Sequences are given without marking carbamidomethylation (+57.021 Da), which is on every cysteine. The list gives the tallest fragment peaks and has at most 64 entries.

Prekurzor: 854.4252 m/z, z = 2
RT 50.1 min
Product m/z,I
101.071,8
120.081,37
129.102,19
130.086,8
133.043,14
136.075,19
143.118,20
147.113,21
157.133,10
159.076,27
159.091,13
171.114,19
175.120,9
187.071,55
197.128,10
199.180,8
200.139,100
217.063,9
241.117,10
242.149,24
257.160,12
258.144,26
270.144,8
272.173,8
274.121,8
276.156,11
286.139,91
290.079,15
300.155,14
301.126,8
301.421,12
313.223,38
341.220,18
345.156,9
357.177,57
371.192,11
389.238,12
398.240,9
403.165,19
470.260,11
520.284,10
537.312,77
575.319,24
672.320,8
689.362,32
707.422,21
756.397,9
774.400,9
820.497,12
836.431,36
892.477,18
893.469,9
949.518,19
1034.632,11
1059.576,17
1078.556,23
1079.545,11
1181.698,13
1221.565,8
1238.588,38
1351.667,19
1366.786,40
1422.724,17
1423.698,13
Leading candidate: DAVALCELFNWLEK
Match probability: 99%
Elemental formula: C78H118N18O23S
Calculated mass: 1706.8338 Da
Precursor mass error: +1.2 ppm
Bonds covered: 12 of 13
Species: Equus caballus
Measured neutral mass: 1706.836 Da
Order not fixed by the main ion series: D1-A2
Marked peaks: F immonium at 120.081 | y1-H2O at 129.102 | y1-NH3 at 130.086 | C(cam) immonium at 133.043 | internal AV-CO at 143.118 | y1 at 147.113 | a2 at 159.076 | W immonium at 159.091 | internal AV at 171.114 | b2 at 187.071 | internal AVA at 242.149 | a3 at 258.144 | internal LC at 274.121 | y2 at 276.156 | b3 at 286.139 | internal CE at 290.079 | internal ALC at 345.156 | b4 at 357.177 | y3 at 389.238 | internal LCE at 403.165 | b5 at 470.260 | y4 at 575.319 | y5 at 689.362 | y6 at 836.431 | y7 at 949.518 | y8 at 1078.556 | y9-NH3 at 1221.565 | y9 at 1238.588 | y10 at 1351.667

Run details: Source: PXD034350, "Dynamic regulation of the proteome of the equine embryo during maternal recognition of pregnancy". The analysed material came from Equus caballus. The study examines how the proteome and transcriptome of the equine embryo change during maternal recognition of pregnancy. Embryos were collected by uterine flushing from mares on days 10 to 13 after ovulation, and proteins were compared mainly between small (≤5 mm) and large (≥7 mm) embryos. The sample: material: embryo (conceptus). Digestion was done with trypsin. Mass spectrometer: Q Exactive HF. Fragmentation method: HCD.